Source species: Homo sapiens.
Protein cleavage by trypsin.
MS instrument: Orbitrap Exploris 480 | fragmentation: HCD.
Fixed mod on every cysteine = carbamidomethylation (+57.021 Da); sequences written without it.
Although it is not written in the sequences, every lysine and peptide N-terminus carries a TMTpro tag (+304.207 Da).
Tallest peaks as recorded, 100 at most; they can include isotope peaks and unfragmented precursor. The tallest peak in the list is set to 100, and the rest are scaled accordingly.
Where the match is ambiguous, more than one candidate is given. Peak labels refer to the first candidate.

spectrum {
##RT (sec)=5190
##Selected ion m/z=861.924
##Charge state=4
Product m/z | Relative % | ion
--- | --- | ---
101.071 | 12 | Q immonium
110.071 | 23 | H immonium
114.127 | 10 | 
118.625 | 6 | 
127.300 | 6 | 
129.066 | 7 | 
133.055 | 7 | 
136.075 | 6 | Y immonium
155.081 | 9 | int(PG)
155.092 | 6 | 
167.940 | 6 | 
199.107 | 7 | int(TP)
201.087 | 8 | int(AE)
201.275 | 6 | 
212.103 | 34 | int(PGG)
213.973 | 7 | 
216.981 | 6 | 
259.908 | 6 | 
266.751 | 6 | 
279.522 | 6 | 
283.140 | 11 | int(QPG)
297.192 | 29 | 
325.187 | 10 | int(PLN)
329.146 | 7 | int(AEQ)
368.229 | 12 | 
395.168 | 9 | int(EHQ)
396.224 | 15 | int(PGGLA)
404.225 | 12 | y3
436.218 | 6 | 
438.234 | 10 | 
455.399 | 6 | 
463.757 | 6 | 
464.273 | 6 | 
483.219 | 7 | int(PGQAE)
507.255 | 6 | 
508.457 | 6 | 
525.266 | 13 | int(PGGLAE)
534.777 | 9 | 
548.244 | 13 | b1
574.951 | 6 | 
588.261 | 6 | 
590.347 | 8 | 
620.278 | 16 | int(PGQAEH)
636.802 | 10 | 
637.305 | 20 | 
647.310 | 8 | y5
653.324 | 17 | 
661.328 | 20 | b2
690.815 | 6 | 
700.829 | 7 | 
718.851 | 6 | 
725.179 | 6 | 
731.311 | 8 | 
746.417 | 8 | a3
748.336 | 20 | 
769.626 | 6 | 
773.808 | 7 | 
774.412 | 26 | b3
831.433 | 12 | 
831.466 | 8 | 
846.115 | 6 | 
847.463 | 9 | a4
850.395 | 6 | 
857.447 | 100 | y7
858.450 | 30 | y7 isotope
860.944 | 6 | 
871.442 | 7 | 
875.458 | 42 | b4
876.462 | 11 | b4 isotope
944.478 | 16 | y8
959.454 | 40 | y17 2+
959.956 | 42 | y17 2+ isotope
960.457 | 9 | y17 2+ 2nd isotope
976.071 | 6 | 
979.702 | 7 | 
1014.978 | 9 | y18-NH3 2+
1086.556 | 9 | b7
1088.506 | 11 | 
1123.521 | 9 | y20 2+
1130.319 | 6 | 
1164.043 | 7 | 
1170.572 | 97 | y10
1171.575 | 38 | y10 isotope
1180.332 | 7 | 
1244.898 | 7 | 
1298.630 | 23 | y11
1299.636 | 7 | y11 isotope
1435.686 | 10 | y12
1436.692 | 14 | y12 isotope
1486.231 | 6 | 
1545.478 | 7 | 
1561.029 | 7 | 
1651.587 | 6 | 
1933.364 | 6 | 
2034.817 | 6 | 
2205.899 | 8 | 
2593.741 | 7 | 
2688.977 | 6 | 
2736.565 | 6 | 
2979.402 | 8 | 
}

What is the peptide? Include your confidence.
Y[+79.9663]ILTPGGLAEQPGQAEHQPESPLNETQR
Confidence: 0.99